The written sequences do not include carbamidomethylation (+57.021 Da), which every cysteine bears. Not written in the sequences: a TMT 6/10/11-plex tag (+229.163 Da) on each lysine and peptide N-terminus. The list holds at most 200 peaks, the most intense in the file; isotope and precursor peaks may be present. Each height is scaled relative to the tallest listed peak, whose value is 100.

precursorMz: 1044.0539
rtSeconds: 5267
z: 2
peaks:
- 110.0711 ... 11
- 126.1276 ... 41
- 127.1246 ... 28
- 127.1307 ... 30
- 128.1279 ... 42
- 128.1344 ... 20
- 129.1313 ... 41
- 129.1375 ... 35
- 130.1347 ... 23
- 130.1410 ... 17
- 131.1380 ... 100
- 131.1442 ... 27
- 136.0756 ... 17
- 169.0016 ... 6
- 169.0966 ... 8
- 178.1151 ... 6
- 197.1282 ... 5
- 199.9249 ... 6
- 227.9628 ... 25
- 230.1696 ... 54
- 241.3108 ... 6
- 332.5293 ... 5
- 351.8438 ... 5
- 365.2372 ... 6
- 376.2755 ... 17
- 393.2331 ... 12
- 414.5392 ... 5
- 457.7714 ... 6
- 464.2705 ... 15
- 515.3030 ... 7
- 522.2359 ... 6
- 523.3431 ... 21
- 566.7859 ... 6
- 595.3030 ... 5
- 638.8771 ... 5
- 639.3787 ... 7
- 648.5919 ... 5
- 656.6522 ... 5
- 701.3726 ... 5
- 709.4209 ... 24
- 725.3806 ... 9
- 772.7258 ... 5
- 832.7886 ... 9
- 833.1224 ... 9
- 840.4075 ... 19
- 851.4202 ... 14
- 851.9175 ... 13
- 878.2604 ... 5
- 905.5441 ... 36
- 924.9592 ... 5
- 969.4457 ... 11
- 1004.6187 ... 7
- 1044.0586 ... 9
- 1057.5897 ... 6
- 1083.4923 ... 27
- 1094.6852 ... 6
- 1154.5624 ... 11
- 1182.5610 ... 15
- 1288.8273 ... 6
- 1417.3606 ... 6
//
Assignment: YAFNDENVPVWFK
Assignment confidence: high
Chemical formula: C95[13C]8H145N19[15N]2O25 | Theoretical neutral mass: 2086.0930 Da | Precursor error: +0.1 ppm | Cleavages seen: 10 of 12 | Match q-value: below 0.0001 | Protein match: Putative rRNA methyltransferase (dSpb1, Q9VXK5) | Residues: 658-670 | Organism: Drosophila melanogaster | Observed mass: 2086.093 Da
Peak assignments: reporter at 126.1276 | reporter at 127.1246 | reporter at 127.1307 | reporter at 128.1279 | reporter at 128.1344 | reporter at 129.1313 | reporter at 129.1375 | reporter at 130.1347 | reporter at 130.1410 | reporter at 131.1380 | reporter at 131.1442 | imm(Y) at 136.0756 | int VP at 197.1282 | whole tag at 230.1696 | a1 at 365.2372 | y1 at 376.2755 | b1 at 393.2331 | b2 at 464.2705 | y2 at 523.3431 | y3 at 709.4209 | b4 at 725.3806 | b5 at 840.4075 | y5 at 905.5441 | b6 at 969.4457 | y6 at 1004.6187 | prec^2 at 1044.0586 | b7 at 1083.4923 | a8 at 1154.5624 | b8 at 1182.5610

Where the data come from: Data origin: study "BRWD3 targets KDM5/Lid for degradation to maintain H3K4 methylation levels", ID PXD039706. Material from Drosophila melanogaster was analysed. Sample conditions: material: embryos; time: 18-24 h after egg laying; extract: anti-HA immunoprecipitation; mixed conditions: BRWD3-HA IP and Oregon-R control IP, 3 replicates each. Proteins were subjected to digestion with trypsin. MS instrument: Orbitrap Fusion | fragmentation: HCD.